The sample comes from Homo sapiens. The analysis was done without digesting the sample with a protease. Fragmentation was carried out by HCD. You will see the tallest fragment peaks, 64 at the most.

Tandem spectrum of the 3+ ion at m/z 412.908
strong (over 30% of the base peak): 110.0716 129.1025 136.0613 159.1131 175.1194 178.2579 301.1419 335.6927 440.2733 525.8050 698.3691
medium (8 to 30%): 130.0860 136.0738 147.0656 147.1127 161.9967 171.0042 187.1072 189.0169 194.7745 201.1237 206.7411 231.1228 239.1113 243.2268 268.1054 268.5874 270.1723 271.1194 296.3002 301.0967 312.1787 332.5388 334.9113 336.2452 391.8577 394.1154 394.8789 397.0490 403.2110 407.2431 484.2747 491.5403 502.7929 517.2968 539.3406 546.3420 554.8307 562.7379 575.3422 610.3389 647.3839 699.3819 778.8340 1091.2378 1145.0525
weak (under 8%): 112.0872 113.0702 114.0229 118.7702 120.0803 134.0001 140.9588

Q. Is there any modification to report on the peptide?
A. No modification to report.

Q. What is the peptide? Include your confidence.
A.
#1 SVFRAHVKHR (very strong, 99%)

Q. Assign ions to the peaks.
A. 175.1194 = y1, 312.1787 = y2, 440.2733 = y3, 539.3406 = y4, 270.1723 = y4++, 525.8050 = y8++, 575.3422 = y9++, 187.1072 = b2, 698.3691 = b6, 517.2968 = y8-NH3++, 159.1131 = a2, 110.0716 = immonium H, 112.0872 = immonium R-NH3, 120.0803 = immonium F